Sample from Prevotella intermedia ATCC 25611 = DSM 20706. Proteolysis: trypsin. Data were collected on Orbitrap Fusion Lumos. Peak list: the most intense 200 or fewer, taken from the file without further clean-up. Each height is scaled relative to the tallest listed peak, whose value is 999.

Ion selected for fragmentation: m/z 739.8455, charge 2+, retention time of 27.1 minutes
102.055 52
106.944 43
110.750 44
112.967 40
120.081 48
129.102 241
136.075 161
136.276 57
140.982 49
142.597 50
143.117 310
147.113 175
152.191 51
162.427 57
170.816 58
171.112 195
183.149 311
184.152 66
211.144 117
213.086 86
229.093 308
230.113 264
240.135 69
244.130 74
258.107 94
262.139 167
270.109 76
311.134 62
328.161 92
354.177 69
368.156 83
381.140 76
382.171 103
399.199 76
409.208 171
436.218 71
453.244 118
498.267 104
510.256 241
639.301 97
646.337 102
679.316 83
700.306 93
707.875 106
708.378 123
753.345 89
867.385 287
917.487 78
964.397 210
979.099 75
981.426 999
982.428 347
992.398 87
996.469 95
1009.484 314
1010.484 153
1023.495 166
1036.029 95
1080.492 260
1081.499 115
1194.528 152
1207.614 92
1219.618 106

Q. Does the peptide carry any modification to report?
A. No reportable modification.

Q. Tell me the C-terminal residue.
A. The residue is lysine (K).

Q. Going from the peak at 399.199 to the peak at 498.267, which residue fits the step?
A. The spacing comes out at 99.068. That corresponds to valine (V), residue mass 99.068.

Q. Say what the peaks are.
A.
147.11 → y1
262.14 → y2
409.21 → y3
510.26 → y4
639.30 → y5
753.35 → y6
867.39 → y7
981.43 → y8
1080.49 → y9
1194.53 → y10
171.11 → b2
399.20 → b4
498.27 → b5
129.10 → y1-H2O
244.13 → y2-H2O
964.40 → y8-NH3
382.17 → b4-NH3
143.12 → a2
229.09 → internal NN
328.16 → internal NNV
102.06 → E immonium
120.08 → F immonium
982.43 → y8 13C
1081.50 → y9 13C

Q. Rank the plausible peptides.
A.
1. GLNNVNNNETFDK	very strong

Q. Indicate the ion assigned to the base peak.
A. m/z 981.426 is assigned as y8, that is, the last 8 residues (NNNETFDK), charge 1+.

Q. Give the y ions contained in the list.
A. y1, y2, y3, y4, y5, y6, y7, y8, y9 and y10.

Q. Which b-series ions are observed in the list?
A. b2, b4 and b5.